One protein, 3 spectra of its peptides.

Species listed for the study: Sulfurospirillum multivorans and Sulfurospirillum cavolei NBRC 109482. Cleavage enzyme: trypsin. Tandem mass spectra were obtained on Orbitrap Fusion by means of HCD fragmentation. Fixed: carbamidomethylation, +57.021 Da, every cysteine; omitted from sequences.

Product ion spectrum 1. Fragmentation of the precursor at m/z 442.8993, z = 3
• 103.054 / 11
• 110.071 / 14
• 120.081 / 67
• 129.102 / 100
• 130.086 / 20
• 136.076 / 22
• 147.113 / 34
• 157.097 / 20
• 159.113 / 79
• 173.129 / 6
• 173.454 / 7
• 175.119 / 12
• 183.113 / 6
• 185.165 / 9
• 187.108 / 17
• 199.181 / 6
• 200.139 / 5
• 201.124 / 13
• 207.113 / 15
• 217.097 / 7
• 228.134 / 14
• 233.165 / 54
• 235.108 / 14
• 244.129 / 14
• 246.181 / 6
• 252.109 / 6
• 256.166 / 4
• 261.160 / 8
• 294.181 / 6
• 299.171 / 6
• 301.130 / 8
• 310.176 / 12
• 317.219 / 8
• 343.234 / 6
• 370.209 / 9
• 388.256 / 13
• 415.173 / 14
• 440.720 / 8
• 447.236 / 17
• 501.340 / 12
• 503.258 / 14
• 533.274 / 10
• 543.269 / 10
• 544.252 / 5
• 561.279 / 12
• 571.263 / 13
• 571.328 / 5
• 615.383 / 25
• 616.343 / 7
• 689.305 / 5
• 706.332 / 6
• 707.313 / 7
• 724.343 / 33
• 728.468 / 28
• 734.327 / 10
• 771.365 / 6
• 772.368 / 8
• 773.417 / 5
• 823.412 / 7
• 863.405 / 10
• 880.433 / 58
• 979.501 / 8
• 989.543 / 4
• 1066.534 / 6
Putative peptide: IFSVGVYNHYK
Estimated confidence: 0.99
Peak annotations: 147.113 (y1); 310.176 (y2); 447.236 (y3); 561.279 (y4); 724.343 (y5); 823.412 (y6); 880.433 (y7); 440.720 (y7^2); 979.501 (y8); 1066.534 (y9); 261.160 (b2); 129.102 (y1-18); 130.086 (y1-17); 543.269 (y4-18); 544.252 (y4-17); 707.313 (y5-17); 863.405 (y7-17); 233.165 (a2); 244.129 (internal SVG); 256.166 (internal VGV); 415.173 (internal YNH); 110.071 (immonium H); 120.081 (immonium F); 136.076 (immonium Y)

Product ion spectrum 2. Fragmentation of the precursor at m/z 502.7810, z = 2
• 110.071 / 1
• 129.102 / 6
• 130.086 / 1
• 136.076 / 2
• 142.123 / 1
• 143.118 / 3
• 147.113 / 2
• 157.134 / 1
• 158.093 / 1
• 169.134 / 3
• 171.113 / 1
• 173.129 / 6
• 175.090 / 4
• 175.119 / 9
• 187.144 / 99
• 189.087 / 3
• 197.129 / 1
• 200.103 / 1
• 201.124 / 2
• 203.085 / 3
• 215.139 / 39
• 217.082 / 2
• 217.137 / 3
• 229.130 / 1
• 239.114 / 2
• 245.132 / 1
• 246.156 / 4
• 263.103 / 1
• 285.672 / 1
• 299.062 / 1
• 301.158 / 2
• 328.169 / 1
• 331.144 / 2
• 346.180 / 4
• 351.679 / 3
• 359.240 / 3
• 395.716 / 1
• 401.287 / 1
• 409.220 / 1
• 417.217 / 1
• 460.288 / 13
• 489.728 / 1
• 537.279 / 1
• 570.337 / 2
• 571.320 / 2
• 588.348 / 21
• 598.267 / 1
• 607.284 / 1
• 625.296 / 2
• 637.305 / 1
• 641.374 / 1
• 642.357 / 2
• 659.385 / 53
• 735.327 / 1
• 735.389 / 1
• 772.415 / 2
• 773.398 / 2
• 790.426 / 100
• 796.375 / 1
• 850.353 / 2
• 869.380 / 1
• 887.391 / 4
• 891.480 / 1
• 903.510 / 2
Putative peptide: TLMAQTLAR
Estimated confidence: 0.99
Peak annotations: 175.119 (y1); 246.156 (y2); 359.240 (y3); 460.288 (y4); 588.348 (y5); 659.385 (y6); 790.426 (y7); 395.716 (y7^2); 903.510 (y8); 215.139 (b2); 346.180 (b3); 417.217 (b4); 158.093 (y1-17); 229.130 (y2-17); 570.337 (y5-18); 571.320 (y5-17); 285.672 (y5-18^2); 641.374 (y6-18); 642.357 (y6-17); 772.415 (y7-18); 773.398 (y7-17); 197.129 (b2-18); 328.169 (b3-18); 187.144 (a2); 175.090 (internal MA-28); 200.103 (internal AQ); 203.085 (internal MA); 217.137 (internal LM-28); 245.132 (internal LM); 331.144 (internal MAQ)

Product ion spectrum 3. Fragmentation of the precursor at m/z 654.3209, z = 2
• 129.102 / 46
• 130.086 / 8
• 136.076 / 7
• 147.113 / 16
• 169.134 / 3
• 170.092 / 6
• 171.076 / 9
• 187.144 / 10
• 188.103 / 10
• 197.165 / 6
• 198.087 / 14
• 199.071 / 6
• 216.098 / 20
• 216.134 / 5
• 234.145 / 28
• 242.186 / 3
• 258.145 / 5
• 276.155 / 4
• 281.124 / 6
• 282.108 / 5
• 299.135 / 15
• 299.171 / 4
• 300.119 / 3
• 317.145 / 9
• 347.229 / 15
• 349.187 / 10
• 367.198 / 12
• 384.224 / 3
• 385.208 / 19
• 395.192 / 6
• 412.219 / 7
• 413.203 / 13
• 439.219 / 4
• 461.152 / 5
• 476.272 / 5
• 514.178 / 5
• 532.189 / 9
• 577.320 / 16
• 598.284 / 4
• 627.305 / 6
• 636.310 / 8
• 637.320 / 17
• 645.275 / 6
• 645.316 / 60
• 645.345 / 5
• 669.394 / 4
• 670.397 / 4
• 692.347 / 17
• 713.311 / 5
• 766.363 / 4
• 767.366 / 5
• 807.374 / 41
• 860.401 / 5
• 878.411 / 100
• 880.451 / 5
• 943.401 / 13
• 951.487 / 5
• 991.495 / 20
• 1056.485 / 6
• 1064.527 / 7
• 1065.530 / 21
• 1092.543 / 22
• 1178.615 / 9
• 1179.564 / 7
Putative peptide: QSTIADDTEISK
Estimated confidence: 0.99
Peak annotations: 147.113 (y1); 234.145 (y2); 347.229 (y3); 476.272 (y4); 577.320 (y5); 692.347 (y6); 807.374 (y7); 878.411 (y8); 991.495 (y9); 1092.543 (y10); 1179.564 (y11); 216.098 (b2); 317.145 (b3); 129.102 (y1-18); 130.086 (y1-17); 216.134 (y2-18); 860.401 (y8-18); 198.087 (b2-18); 199.071 (b2-17); 299.135 (b3-18); 300.119 (b3-17); 412.219 (b4-18); 413.203 (b4-17); 598.284 (b6-18); 713.311 (b7-18); 943.401 (b9-18); 1056.485 (b10-18); 188.103 (a2); 645.316 (precursor-18^2); 461.152 (internal DDTE)
Further peaks fit a co-eluting peptide: KINALEPTYEK, charge 2, m/z 653.36; its peaks: 242.186 (b2); 276.155 (y2); 439.219 (y3); 637.320 (y5); 669.394 (b6); 766.363 (y6); 1064.527 (y9)

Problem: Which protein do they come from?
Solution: ATP-dependent Clp protease ATP-binding subunit ClpX (clpX, A0AA86AJ81, Sulfurospirillum multivorans).

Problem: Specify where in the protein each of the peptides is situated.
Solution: IFSVGVYNHYK (82-92), QSTIADDTEISK (97-108), TLMAQTLAR (122-130).

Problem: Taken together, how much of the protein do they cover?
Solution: 32 of its 410 residues (8%).